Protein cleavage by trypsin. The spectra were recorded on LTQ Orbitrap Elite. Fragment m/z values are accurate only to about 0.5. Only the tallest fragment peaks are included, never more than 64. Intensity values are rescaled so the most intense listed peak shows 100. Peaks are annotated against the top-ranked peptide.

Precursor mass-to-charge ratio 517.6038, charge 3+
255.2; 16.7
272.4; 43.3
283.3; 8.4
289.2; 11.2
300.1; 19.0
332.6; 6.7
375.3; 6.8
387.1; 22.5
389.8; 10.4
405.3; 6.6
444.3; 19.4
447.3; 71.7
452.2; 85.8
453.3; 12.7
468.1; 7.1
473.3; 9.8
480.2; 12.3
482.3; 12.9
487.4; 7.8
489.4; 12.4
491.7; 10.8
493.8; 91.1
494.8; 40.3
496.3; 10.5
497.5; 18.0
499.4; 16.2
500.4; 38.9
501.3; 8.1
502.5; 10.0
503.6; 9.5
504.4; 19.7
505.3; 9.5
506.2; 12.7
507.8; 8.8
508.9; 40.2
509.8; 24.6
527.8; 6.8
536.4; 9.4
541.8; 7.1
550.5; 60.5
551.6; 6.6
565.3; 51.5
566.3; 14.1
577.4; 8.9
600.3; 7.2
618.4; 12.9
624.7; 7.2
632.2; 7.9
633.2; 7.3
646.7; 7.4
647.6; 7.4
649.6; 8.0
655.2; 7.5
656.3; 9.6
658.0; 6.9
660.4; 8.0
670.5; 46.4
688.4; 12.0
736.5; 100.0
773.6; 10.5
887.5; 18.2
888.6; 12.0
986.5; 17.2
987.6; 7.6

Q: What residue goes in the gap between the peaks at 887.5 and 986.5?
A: The distance between the peaks is 99.0, which fits the residue mass of valine (V), 99.1.

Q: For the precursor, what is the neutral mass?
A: First m/z − 1.00728, then × 3: 1549.790 Da.

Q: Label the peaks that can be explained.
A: b_8++ 493.8 | y_3+ 452.2 | b_9++ 550.5 | y_4+ 565.3 | b_6++ 387.1 | b_7++ 444.3 | b_7+ 887.5 | b_8+ 986.5 | y_4+ M+1 566.3 | y_3+ M+1 453.3 | b_7+ M+1 888.6 | y_2+ 289.2 | b_6+ 773.6 | y_6++ 389.8 | y_10++ 656.3 | y_4++ 283.3 | b_5+ 660.4 | b_8+ M+1 987.6 | y_5++ 332.6

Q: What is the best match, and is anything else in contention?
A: [-17.0265]-QQKYEINVLYNR, 0.99

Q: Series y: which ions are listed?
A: y2, y3, y4, y5, y6 and y10.

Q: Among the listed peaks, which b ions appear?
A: b5, b6, b7, b8 and b9.

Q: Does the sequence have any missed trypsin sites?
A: Uncut after K3; total 1.